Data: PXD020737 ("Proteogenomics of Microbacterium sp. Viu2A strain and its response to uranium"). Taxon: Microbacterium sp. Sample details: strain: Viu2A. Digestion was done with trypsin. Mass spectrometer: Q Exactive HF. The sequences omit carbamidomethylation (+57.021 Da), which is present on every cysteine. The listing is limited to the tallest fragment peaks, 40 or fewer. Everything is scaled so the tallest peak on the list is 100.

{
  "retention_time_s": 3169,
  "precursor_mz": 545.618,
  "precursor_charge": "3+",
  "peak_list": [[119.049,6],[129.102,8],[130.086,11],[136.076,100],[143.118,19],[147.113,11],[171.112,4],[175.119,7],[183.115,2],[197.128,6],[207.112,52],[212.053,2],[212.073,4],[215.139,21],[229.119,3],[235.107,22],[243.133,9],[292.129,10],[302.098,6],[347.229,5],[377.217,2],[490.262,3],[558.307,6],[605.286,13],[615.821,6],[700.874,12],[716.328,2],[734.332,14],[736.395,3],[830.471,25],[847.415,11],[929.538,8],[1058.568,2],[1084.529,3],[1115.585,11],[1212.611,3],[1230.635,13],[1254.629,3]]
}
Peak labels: 136.076 [Imm-Y], 207.112 [a_2], 830.471 [y_7], 235.107 [b_2], 143.118 [int GI-CO], 1230.635 [y_11], 700.874 [y_13++], 130.086 [y_1-NH3], 147.113 [y_1], 292.129 [b_3], 129.102 [y_1-H2O], 929.538 [y_8], 615.821 [y_11++], 302.098 [int DGE], 197.128 [int VP], 558.307 [y_10++], 347.229 [y_3], 171.112 [int GI], 736.395 [y_14++], 1212.611 [y_11-H2O], 229.119 [int ID]
Peptide call: YAGIDGEVPRTESLK
Estimated confidence: 0.99
Modified residues: none; Calculated mass: 1633.8312 Da; Intensity explained: 74%; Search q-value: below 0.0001; Residues whose order the peaks leave open: G6-E7, P9-E12, S13-L14